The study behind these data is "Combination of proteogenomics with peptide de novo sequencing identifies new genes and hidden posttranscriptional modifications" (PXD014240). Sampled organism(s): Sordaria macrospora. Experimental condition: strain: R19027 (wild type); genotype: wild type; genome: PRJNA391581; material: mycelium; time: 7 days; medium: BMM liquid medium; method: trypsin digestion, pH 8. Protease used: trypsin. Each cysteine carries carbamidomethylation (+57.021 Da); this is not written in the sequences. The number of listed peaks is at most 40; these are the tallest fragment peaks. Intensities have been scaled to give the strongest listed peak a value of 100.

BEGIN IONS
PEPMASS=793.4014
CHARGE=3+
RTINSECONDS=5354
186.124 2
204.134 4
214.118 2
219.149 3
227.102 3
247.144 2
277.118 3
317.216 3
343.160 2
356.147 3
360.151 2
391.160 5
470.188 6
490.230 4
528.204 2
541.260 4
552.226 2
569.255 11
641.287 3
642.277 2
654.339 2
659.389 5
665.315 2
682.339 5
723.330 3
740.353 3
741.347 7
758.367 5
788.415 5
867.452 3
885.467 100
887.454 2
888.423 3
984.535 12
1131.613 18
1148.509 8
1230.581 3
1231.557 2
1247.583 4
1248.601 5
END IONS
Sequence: GSNTGELVFENVFVPEENVLGK, probability 0.90
Mods: none; Formula: C106H164N26O36; Monoisotopic mass: 2377.1802 Da; Error: +0.9 ppm; Cleavages seen: 9 of 21; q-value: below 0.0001; From protein: Isovaleryl-CoA dehydrogenase (SMACR_05027, A0A8S9A244); Protein positions: 291-312
Ions assigned:
mz,ion
204.13,y2
317.22,y3
788.42,y7
885.47,y8
984.54,y9
1131.61,y10
360.15,b4
758.37,b8
1148.51,b11
1247.58,b12
186.12,y2-H2O
867.45,y8-H2O
528.20,b6-H2O
641.29,b7-H2O
642.28,b7-NH3
740.35,b8-H2O
741.35,b8-NH3
214.12,internal NV
219.15,internal VF-CO
227.10,internal PE
247.14,internal VF
277.12,internal FE
343.16,internal ENV
356.15,internal PEE
391.16,internal FEN
470.19,internal PEEN
490.23,internal VFEN
569.26,internal PEENV
682.34,internal PEENVL